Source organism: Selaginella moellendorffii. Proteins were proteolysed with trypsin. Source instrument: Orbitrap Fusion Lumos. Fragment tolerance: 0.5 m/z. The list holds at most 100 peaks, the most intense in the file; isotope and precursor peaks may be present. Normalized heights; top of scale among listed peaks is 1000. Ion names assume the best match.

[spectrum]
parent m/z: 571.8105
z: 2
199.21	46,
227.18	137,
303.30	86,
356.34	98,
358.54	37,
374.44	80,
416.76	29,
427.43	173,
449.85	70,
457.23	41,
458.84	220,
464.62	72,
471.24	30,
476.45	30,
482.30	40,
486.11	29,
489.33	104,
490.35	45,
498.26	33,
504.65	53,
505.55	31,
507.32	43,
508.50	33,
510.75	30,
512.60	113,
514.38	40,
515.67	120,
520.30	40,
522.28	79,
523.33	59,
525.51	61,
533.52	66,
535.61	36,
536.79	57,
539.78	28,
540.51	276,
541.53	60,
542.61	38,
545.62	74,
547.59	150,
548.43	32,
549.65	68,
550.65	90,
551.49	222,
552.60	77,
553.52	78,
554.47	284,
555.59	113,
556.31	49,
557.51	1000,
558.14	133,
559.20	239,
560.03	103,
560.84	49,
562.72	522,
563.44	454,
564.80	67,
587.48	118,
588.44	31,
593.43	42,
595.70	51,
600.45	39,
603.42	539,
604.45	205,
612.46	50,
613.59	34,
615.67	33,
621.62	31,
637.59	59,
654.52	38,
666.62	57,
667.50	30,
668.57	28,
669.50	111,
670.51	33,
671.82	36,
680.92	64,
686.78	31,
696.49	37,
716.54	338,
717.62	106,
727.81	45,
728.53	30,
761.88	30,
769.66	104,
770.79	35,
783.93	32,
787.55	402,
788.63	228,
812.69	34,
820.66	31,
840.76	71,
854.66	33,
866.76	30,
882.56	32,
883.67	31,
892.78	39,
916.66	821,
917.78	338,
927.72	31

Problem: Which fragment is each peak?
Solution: 303.30 y3 +GAR, 374.44 y4 +A, 489.33 y5 +D, 603.42 y6 +N, 716.54 y7 +L, 787.55 y8 +A, 916.66 y9 +E, 458.84 y9^2, 515.67 y10^2 +L, 227.18 b2 +LL, 356.34 b3 +E, 427.43 b4 +A, 540.51 b5 +L, 654.52 b6 +N, 637.59 b6-NH3, 562.72 p-H2O^2, 490.35 y5 13C, 541.53 b5 13C, 604.45 y6 13C, 717.62 y7 13C, 788.63 y8 13C, 917.78 y9 13C

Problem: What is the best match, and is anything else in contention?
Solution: {"LLEALNDAGAR": "99%"}

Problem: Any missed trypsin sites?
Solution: Missed sites: 0.

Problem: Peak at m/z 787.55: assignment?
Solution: m/z 787.55 is assigned as y8, that is, the last 8 residues (ALNDAGAR), charge 1+.